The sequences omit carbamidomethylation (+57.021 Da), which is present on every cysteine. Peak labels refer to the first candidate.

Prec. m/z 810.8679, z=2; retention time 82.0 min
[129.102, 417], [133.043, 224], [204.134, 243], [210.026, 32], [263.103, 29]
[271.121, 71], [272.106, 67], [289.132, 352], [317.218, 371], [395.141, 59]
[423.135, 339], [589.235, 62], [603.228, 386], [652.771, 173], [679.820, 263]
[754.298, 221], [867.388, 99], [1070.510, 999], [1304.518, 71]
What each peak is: y1-H2O 129.10 | imm(C(cam)) 133.04 | y2 204.13 | b2 263.10 | int CK 289.13 | y3 317.22 | a3 395.14 | b3 423.14 | b9++ 603.23 | b10++ 652.77 | y11++ 679.82 | int PCEMHV 754.30 | y9 1070.51 | b10 1304.52
Call: FDCKPCEMHVIGK (almost certain, 99%)
Theoretical neutral mass: 1619.7258 Da
Precursor error: -2.8 ppm
Cleavages seen: 6 of 12
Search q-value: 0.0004
Source protein: Peptidase (ydcP, Q88H64)
Species: Pseudomonas putida
Neutral mass: 1619.721 Da
Order not fixed by the main ion series: F1-D2, P5-H9, G12-K13

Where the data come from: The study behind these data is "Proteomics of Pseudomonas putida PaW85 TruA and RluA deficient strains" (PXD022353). Taxon: Pseudomonas putida KT2440. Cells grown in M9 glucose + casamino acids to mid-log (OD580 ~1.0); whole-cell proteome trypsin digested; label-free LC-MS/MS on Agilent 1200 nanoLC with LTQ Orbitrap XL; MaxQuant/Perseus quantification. The sample: strain: PaW85 (KT2440 isogenic); material: whole cells; genotype: wild type; medium: M9 glucose + casamino acids; time: mid-log phase. Digestion of the proteins employed trypsin. Source instrument: LTQ Orbitrap XL.